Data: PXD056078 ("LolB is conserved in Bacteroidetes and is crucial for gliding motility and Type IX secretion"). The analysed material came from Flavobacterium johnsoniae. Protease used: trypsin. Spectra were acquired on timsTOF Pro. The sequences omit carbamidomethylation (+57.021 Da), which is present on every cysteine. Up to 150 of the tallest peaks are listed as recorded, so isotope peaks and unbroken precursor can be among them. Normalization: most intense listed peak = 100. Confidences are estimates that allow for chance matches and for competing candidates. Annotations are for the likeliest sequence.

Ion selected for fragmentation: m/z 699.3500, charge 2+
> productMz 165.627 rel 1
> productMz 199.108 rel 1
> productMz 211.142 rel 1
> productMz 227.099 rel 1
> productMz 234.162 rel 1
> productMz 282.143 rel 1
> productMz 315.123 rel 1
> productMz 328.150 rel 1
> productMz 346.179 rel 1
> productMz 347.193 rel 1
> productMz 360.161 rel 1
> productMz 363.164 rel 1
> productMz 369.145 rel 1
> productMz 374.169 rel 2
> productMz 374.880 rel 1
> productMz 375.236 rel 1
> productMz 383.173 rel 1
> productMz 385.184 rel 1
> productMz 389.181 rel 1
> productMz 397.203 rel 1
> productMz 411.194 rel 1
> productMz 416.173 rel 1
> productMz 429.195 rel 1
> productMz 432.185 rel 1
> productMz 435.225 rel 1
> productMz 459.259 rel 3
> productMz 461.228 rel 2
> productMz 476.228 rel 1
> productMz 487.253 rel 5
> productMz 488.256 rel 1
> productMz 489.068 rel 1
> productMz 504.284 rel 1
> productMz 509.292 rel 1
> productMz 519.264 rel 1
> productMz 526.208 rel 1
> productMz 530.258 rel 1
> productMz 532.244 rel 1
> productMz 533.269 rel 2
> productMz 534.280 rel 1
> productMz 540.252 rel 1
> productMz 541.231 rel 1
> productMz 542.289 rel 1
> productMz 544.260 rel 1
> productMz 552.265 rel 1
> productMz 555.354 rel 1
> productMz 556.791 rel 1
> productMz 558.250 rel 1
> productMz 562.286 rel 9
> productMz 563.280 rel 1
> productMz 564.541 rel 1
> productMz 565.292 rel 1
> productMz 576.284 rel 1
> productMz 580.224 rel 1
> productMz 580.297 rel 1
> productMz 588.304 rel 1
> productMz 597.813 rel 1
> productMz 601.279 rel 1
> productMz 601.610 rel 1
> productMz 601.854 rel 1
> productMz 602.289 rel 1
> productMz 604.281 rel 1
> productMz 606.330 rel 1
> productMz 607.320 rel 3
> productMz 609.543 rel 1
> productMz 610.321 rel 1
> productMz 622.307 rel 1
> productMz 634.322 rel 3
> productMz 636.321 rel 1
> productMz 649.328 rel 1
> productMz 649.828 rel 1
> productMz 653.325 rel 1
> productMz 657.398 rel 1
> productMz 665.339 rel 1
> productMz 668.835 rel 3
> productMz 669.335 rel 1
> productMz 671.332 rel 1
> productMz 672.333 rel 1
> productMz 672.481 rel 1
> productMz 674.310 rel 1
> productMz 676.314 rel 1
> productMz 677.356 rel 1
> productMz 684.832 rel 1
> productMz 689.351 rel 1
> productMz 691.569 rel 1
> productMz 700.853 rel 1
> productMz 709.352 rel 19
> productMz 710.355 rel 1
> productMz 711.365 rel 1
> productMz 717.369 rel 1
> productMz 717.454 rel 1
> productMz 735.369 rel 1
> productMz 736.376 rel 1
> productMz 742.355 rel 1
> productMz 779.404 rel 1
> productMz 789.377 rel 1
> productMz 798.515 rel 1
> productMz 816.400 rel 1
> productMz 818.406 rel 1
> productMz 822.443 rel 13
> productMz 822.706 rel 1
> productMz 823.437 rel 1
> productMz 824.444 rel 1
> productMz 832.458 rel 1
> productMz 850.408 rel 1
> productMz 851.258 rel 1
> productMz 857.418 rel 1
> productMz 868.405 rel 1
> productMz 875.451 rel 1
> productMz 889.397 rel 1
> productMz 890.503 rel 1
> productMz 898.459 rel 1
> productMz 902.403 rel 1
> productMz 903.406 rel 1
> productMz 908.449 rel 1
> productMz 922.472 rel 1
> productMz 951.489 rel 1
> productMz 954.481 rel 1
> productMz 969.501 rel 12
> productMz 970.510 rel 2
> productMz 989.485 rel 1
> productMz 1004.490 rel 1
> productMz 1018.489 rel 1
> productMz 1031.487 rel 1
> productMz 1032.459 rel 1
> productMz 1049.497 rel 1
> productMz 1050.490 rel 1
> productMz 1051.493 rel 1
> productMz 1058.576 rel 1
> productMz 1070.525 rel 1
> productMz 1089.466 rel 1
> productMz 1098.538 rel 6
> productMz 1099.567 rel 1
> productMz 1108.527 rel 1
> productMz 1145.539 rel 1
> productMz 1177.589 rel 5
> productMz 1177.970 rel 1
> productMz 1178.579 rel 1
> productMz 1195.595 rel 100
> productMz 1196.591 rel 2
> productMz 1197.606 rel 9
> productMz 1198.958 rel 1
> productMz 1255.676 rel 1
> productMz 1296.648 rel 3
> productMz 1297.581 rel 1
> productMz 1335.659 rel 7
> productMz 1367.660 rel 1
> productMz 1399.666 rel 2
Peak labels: 347.193 is y3; 461.228 is y4; 562.286 is y5; 709.352 is y6; 822.443 is y7; 969.501 is y8; 1098.538 is y9; 1195.595 is y10; 1296.648 is y11; 429.195 is b4; 689.351 is b6; 346.179 is y6-H2O^2; 951.489 is y8-H2O; 1177.589 is y10-H2O; 282.143 is b3-H2O; 411.194 is b4-H2O; 558.250 is b5-H2O; 671.332 is b6-H2O; 818.406 is b7-H2O; 199.108 is internal TP; 328.150 is internal TPE; 363.164 is internal FTN; 374.169 is internal PEF; 487.253 is internal PEFL; 634.322 is internal PEFLF; 735.369 is internal PEFLFT; 488.256 is internal PEFL iso1; 672.333 is b6-H2O iso1; 710.355 is y6 iso1; 711.365 is y6 iso2; 970.510 is y8 iso1; 1196.591 is y10 iso1
Sequences that fit:
1) TTPEFLFTNAEK, probability 99%
Modifications: none
Chemical formula: C64H96N14O21
Theoretical neutral mass: 1396.6874 Da
Mass error: -1.4 ppm
Backbone bonds with an ion: 9 of 11
Species: Flavobacterium johnsoniae
Measured neutral mass: 1396.685 Da
Order not shown by the fragments: A10-K12